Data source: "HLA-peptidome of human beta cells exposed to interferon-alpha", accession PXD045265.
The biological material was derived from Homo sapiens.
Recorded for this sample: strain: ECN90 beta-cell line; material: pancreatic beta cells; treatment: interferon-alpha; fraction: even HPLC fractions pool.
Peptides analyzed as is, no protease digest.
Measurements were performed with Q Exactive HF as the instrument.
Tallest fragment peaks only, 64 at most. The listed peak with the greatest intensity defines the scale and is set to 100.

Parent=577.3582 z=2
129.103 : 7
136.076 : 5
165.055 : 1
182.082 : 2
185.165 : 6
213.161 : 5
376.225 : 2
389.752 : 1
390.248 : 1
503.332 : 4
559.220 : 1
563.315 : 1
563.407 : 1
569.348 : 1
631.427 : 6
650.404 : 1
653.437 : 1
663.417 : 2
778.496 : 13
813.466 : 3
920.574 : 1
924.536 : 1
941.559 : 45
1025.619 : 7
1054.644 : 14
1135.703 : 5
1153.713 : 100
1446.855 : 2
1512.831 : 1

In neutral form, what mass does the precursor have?
Evaluating 2 × (m/z − 1.00728) gives 1152.702 Da.

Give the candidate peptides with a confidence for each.
VLYFKLRSK (almost certain, 99%)

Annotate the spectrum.
390.248 = y3, 503.332 = y4, 631.427 = y5, 778.496 = y6, 389.752 = y6++, 941.559 = y7, 1054.644 = y8, 213.161 = b2, 376.225 = b3, 920.574 = b7, 129.103 = y1-H2O, 924.536 = y7-NH3, 185.165 = a2, 1153.713 = prec, 136.076 = Imm-Y

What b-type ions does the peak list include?
b2, b3 and b7.

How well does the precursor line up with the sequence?
A theoretical m/z of 577.3582 puts the error at -0.1 ppm.

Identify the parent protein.
ATP synthase F(0) complex subunit k, mitochondrial (ATP5MK, Q96IX5), residues 42 to 50.

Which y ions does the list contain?
y3, y4, y5, y6, y7 and y8.